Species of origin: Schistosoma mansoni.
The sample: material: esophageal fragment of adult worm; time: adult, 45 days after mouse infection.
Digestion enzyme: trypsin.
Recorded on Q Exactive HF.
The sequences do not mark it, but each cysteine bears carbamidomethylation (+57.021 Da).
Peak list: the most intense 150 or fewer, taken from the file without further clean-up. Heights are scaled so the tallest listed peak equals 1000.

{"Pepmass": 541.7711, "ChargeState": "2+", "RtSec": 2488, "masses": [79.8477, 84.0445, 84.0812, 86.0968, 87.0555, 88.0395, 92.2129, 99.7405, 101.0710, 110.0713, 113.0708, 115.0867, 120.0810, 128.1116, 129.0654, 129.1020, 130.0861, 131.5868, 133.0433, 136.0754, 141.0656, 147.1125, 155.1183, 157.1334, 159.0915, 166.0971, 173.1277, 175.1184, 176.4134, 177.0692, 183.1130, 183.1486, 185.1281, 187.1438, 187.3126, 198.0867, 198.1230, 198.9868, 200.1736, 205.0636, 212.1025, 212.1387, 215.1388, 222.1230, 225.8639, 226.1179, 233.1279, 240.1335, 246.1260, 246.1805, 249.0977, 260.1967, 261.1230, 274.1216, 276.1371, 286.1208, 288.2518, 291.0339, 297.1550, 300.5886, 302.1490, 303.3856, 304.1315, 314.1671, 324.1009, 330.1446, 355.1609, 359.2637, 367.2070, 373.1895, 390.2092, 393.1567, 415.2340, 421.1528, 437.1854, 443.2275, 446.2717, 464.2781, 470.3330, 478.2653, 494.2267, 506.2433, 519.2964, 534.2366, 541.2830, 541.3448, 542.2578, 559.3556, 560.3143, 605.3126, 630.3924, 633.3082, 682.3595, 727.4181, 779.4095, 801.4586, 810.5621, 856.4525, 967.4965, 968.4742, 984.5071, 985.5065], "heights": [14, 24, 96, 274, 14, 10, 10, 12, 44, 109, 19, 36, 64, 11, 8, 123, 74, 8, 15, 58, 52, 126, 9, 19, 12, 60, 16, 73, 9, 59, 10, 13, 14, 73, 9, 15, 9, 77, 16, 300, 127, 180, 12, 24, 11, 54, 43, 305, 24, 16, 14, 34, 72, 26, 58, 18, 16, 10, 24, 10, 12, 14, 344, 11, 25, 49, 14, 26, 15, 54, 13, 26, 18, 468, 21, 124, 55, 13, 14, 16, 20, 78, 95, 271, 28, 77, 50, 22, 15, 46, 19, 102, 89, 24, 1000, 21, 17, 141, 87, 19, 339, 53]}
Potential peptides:
1. M(ox)GVPYCIVK (confidence 99%)
Modified residues: oxidation on M1
Matched intensity: 58%
Cleavages seen: 7 of 8
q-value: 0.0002
Measured neutral mass: 1081.528 Da
Identified fragments: 84.0812 Imm-K-NH3, 86.0968 Imm-L/I, 129.1020 y1-H2O, 130.0861 y1-NH3, 133.0433 Imm-C(cam), 136.0754 Imm-Y, 141.0656 b2-CH4SO, 147.1125 y1, 177.0692 a2, 205.0636 b2, 240.1335 b3-CH4SO, 246.1805 y2, 276.1371 a3, 286.1208 b3-H2O, 304.1315 b3, 359.2637 y3, 373.1895 internal CIV, 390.2092 y6++, 421.1528 internal PYC, 437.1854 internal YCI, 519.2964 y4, 534.2366 internal PYCI, 633.3082 internal PYCIV, 682.3595 y5, 779.4095 y6